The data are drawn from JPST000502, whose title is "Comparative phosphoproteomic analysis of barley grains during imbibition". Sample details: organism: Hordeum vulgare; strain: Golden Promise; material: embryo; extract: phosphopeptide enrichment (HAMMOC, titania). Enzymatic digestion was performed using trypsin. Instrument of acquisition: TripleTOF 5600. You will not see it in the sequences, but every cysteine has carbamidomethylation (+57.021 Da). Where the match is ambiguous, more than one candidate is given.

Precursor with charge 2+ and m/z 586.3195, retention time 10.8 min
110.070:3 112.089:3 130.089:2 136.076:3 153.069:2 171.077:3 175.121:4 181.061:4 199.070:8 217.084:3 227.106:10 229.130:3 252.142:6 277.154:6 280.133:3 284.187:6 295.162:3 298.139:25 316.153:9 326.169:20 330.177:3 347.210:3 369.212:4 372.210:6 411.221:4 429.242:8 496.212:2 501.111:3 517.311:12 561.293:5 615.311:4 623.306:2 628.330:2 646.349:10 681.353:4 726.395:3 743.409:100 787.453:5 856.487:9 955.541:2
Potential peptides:
#1 ESVLPEAVTAR (confident, 99%)
Precursor error: -0.0 ppm
Share of listed intensity explained: 72%
Backbone bonds with an ion: 7 of 10
Order taken from the database: E1-S2, A7-V8, T9-A10
What each peak is:
743.409 y7
298.139 b3-H2O
517.311 y5
646.349 y6
227.106 int. PE
316.153 b3
856.487 y8
199.070 b2-H2O
429.242 b4
372.210 y7^2
411.221 b4-H2O
175.121 y1
217.084 b2
229.130 y2-NH3
330.177 y3-NH3
726.395 y7-NH3
112.089 imm. R-NH3
347.210 y3
955.541 y9
628.330 y6-H2O